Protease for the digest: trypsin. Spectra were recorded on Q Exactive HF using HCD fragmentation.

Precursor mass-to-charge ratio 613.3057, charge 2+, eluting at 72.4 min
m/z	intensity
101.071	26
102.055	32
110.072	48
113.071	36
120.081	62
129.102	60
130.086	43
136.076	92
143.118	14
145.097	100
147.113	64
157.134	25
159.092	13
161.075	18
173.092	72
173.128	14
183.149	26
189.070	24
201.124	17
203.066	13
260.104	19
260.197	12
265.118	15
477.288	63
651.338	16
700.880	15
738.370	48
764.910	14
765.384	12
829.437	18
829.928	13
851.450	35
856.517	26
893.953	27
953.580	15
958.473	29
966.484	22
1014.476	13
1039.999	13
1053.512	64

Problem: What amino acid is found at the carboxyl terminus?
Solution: That is lysine (K).

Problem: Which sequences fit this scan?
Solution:
* TASDLSEDLFK (strong)

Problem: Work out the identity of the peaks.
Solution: 147.11 -> y1, 651.34 -> y5, 738.37 -> y6, 851.45 -> y7, 966.48 -> y8, 1053.51 -> y9, 173.09 -> b2, 129.10 -> y1-H2O, 130.09 -> y1-NH3, 145.10 -> a2, 173.13 -> internal LS-CO, 201.12 -> internal LS, 203.07 -> internal SD, 102.06 -> immonium E, 120.08 -> immonium F

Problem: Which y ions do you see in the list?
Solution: y1, y5, y6, y7, y8 and y9.

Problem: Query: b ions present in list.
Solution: b2.

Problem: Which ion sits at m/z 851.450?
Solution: What appears at m/z 851.450 is y7, namely the last 7 residues (LSEDLFK), charge 1+.

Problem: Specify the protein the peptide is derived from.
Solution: RNA polymerase-associated protein RTF1 homolog (Rtf1, A2AQ19), residues 655 to 665.